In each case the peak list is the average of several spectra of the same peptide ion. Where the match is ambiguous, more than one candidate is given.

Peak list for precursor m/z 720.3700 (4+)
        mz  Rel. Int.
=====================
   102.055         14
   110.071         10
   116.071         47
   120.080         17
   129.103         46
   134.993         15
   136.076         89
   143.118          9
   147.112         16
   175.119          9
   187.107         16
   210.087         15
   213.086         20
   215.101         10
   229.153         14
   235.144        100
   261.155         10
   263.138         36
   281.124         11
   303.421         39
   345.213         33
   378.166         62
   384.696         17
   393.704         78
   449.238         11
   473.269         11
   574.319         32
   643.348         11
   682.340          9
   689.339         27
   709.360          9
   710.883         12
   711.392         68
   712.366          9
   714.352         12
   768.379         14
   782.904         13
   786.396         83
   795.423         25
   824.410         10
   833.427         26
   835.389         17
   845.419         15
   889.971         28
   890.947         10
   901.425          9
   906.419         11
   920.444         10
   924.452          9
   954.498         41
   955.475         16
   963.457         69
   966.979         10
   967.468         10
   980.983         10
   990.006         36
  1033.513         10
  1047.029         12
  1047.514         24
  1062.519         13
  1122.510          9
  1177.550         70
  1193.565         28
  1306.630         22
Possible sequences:
1. GNGEKPVLLSVEGHFTLEANPDTGAPTK | very high
Theoretical neutral mass: 2877.4509 Da
Matched intensity: 44%
Marked peaks: 102.06 (immonium E); 110.07 (immonium H); 116.07 (y2-NH3^2+); 120.08 (immonium F); 129.10 (y1-H2O); 147.11 (y1); 345.21 (y3); 384.70 (y8-H2O^2+); 393.70 (y8^2+); 473.27 (y5); 574.32 (y6); 682.34 (b7); 689.34 (y7); 709.36 (b14^2+); 768.38 (y8-H2O); 782.90 (b15^2+); 786.40 (y8); 795.42 (b8); 824.41 (b16-H2O^2+); 833.43 (b16^2+); 845.42 (b25^3+); 889.97 (b17^2+); 954.50 (b18^2+); 980.98 (b19-H2O^2+); 990.01 (b19^2+); 1033.51 (y20-H2O^2+); 1047.03 (b20^2+); 1047.51 (b20^2+ 13C)

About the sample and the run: The specimen is from Escherichia coli. The peptide ions were fragmented by HCD.